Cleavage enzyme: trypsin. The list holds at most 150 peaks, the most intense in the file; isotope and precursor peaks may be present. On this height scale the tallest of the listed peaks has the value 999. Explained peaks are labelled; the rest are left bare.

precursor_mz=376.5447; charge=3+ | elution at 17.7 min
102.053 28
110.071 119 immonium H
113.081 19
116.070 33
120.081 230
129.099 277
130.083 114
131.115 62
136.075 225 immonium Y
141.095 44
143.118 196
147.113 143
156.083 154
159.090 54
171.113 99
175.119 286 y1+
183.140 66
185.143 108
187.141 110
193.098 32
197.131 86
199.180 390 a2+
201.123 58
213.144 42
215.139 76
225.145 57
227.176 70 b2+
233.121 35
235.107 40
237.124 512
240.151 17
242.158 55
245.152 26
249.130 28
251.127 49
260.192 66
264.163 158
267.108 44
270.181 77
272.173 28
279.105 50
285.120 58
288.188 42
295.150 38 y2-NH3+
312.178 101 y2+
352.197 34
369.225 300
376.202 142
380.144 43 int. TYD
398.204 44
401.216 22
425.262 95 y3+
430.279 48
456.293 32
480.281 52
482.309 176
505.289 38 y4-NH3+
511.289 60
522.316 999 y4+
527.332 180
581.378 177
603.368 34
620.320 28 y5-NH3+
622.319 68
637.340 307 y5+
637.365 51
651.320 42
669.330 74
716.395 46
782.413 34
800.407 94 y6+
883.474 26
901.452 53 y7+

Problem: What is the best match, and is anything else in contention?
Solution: LITYDPIHR
Reliability: very strong

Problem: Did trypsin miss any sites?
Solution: Missed cleavages: none.

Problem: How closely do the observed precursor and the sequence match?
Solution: Calculation gives m/z 376.5451, hence an error of -1.1 ppm.

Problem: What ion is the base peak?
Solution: The peak at m/z 522.316 is the ion y4+, which here means the last 4 residues (PIHR), charge 1+.

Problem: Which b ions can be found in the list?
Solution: b2.